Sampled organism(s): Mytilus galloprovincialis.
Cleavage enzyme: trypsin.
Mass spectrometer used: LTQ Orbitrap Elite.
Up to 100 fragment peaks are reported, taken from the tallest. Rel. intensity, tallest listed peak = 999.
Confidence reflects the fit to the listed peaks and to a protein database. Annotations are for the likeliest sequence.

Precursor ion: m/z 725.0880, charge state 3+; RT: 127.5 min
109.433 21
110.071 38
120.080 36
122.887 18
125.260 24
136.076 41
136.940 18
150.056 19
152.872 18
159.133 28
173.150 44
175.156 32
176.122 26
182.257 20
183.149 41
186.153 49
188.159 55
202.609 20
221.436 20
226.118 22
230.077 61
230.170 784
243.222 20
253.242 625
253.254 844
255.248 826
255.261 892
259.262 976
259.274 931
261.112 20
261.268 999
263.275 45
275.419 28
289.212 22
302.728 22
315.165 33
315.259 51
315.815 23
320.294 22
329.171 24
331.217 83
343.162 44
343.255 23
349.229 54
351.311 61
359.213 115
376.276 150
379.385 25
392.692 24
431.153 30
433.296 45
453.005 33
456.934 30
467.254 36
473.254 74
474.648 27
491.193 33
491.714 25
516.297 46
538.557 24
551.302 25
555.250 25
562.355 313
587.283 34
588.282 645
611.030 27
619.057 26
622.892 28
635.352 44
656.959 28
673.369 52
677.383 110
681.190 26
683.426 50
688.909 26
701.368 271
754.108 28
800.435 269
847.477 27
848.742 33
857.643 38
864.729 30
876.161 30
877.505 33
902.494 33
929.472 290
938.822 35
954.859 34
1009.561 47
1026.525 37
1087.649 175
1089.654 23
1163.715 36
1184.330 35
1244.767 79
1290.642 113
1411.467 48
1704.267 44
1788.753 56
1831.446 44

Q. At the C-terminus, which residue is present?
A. Lysine, K.

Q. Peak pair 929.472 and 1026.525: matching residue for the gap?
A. The step is 97.053; proline (P) has residue mass 97.053 and matches it.

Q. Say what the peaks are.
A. y1 = 376.276, y2 = 562.355, y3 = 677.383, y6 = 1244.767, y6++ = 622.892, b1 = 359.213, b2 = 473.254, b3 = 588.282, b4 = 701.368, b5 = 800.435, b6 = 929.472, b7 = 1026.525, a1 = 331.217, a4 = 673.369, internal-NDL = 343.162, internal-PIK(tmt)D = 683.426, intact tag = 230.170

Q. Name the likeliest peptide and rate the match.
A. (tmt)-ENDLVEPIK(tmt)DWK(tmt)
Reliability: confident, 99%